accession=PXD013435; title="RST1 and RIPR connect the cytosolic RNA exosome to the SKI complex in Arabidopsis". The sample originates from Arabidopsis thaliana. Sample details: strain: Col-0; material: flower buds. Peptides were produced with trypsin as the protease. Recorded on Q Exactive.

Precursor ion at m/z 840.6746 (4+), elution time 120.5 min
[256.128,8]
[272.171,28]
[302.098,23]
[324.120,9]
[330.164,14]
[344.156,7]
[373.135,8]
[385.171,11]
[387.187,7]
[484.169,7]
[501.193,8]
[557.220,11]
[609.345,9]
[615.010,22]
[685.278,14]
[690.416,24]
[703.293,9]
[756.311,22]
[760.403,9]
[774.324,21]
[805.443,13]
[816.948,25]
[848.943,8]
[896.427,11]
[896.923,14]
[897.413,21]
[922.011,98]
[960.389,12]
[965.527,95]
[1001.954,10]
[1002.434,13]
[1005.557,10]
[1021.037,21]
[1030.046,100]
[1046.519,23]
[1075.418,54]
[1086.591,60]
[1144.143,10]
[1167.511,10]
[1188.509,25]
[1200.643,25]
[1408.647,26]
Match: ETESQQAGEDLLESPLLQEEKSIDSTKQVK, 0.90
Mods: none
Formula: C141H235N37O57
Calculated mass: 3358.6628 Da
Precursor mass error: +1.9 ppm
Share of listed intensity explained: 76%
Cleavages seen: 13 of 29
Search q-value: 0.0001
Peak identities: {"internal GED": 302.098, "internal LES": 330.164, "internal SQQ": 344.156, "internal AGED": 373.135, "internal EEK": 387.187, "b5-H2O": 557.220, "y16³⁺": 615.010, "b6-H2O": 685.278, "y6": 690.416, "b6": 703.293, "b7-H2O": 756.311, "y13²⁺": 760.403, "b7": 774.324, "y7": 805.443, "y14²⁺": 816.948, "y16²⁺": 922.011, "b9": 960.389, "y17²⁺": 965.527, "y9": 1005.557, "y18-H2O²⁺": 1021.037, "y18²⁺": 1030.046, "b10": 1075.418, "y19²⁺": 1086.591, "b11": 1188.509, "y21²⁺": 1200.643}